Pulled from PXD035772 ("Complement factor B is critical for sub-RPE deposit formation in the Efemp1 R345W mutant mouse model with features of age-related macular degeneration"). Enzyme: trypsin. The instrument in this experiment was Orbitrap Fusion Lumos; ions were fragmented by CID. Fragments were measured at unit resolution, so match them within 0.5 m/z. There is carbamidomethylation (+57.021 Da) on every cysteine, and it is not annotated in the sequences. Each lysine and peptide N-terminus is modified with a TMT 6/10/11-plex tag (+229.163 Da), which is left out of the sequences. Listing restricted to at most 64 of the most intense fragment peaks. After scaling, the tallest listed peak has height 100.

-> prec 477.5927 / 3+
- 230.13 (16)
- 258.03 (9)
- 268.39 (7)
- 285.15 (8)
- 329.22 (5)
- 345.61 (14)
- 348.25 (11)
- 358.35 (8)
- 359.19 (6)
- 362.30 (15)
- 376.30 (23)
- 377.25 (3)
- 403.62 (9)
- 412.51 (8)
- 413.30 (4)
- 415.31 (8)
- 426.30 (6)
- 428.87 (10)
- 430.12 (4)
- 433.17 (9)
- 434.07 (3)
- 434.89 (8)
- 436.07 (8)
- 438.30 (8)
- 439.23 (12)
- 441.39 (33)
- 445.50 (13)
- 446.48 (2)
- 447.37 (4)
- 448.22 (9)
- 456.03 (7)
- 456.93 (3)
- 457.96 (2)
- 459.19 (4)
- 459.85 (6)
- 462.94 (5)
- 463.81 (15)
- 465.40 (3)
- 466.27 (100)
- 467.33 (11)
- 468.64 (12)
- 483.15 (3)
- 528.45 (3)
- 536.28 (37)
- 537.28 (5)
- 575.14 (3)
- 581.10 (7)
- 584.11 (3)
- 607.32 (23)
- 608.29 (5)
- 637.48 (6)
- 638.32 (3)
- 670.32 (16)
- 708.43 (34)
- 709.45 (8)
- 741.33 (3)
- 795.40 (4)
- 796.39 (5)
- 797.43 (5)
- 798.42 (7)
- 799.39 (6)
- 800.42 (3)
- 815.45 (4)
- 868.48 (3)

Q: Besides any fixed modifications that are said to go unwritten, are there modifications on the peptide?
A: None to report.

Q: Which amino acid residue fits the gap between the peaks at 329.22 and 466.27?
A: That is a gap of 137.05, so it matches histidine (H) (residue mass 137.06).

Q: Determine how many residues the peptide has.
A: 8 residues.

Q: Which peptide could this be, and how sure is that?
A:
1. VHPCTACK (99%)

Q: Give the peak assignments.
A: b1 at 329.22, b4(2+) at 362.30, y1 at 376.30, y1 isotope at 377.25, b5-H2O(2+) at 403.62, b5(2+) at 412.51, y5(2+) at 434.89, a2 at 438.30, b6-H2O(2+) at 439.23, b6(2+) or b2-H2O at 448.22, b2 at 466.27, b2 isotope at 467.33, y2 at 536.28, y2 isotope at 537.28, y3 at 607.32, y3 isotope at 608.29, y4 at 708.43, y4 isotope at 709.45, y5 at 868.48

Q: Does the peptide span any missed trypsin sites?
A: Missed sites: 0.